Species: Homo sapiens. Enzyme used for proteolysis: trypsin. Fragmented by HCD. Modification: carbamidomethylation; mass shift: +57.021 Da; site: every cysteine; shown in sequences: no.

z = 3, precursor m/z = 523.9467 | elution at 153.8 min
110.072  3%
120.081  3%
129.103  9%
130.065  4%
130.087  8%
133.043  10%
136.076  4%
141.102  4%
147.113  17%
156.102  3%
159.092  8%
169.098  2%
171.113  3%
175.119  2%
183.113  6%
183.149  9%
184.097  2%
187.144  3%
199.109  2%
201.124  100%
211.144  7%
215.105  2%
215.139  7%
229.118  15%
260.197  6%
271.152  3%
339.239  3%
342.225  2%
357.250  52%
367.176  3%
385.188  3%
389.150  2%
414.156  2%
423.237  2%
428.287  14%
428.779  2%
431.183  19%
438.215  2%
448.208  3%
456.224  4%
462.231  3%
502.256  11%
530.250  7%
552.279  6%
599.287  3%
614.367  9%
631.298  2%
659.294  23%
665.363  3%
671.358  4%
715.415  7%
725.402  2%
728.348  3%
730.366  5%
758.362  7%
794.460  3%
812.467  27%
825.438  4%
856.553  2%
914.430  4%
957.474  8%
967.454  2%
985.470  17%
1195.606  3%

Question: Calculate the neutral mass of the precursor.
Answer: 1568.818 Da [(m/z − 1.00728) × 3].

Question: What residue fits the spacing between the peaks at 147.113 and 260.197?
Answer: The step is 113.084; leucine or isoleucine (L/I) has residue mass 113.084 and matches it.

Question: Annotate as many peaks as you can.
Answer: 129.103 is y1-H2O | 130.087 is y1-NH3 | 133.043 is immonium C(cam) | 141.102 is internal AP-CO | 147.113 is y1 | 159.092 is immonium W | 169.098 is internal AP | 171.113 is internal PT-CO | 183.149 is internal PL-CO | 199.109 is internal PT | 201.124 is a2 | 211.144 is internal PL | 229.118 is b2 | 260.197 is y2 | 271.152 is internal NR | 339.239 is y3-H2O | 357.250 is y3 | 367.176 is internal PTW-H2O | 385.188 is internal PTW | 389.150 is b3 | 428.287 is y4 | 431.183 is internal CNR | 456.224 is internal PTWA | 530.250 is internal CNRV | 614.367 is y5 | 631.298 is a5 | 659.294 is b5 | 671.358 is y11++ | 715.415 is y6 | 730.366 is a6 | 758.362 is b6 | 794.460 is y7-H2O | 812.467 is y7

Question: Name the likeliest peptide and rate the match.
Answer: {"DLCNRVPTWAPLK": "99%"}

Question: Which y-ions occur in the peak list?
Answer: y1, y2, y3, y4, y5, y6, y7 and y11.